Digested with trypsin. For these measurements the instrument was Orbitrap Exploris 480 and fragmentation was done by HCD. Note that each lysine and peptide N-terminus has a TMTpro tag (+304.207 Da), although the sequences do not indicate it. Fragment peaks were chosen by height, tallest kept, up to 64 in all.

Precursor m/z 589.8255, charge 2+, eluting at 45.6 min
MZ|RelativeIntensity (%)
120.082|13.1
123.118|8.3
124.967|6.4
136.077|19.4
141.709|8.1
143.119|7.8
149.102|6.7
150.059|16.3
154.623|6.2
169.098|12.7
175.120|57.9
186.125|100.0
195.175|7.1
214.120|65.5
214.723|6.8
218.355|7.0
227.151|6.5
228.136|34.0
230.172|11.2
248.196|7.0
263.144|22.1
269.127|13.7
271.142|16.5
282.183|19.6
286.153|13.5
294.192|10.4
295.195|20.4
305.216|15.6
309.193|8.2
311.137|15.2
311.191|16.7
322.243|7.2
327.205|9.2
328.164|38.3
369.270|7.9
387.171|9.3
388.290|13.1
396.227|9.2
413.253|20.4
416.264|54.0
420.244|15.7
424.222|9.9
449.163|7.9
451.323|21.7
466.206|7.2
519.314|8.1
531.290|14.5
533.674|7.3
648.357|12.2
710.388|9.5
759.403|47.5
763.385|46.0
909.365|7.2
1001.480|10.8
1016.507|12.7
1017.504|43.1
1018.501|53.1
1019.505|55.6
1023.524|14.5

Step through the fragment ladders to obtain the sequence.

The precursor, m/z 589.8255 with charge state 2+, has neutral mass 1177.636 Da.

From the C-terminus, the y series, with water plus one proton (19.018) as its origin:
y1 175.120: +156.102 = R
y3 416.264: +241.144 = tentatively L/I + Q, order unknown
y4 531.290: +115.026 = D
y6 759.403: +228.113 = tentatively D + L/I, or E + V, or M + P, order unknown
Remaining mass between the last y ion and MH+: 419.24 = D with the terminal +304.21

Series: b; read from: N-terminus; start: a proton (1.007):
b1 420.244: +419.237 = D with the terminal +304.21
b2 519.314: +99.070 = V
b3 648.357: +129.043 = E
b4 763.385: +115.028 = D
What is left from the last b ion to MH+ less water: 397.25 = unidentified residues

These singly charged ions give only part of the sequence: DVED[gap 241.144]R.

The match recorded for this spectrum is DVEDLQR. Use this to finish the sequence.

241.144 Da is LQ, whose residues add up to 241.143.
The whole peptide comes to 1177.626 Da, against 1177.636 measured.

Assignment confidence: fairly confident, 90%
Matched peaks:
- 175.120: y1 +R
- 416.264: y3 +LQ
- 531.290: y4 +D
- 759.403: y6 +VE
- 420.244: b1 +D
- 519.314: b2 +V
- 648.357: b3 +E
- 763.385: b4 +D
- 286.153: y2-NH3
- 305.216: cleaved tag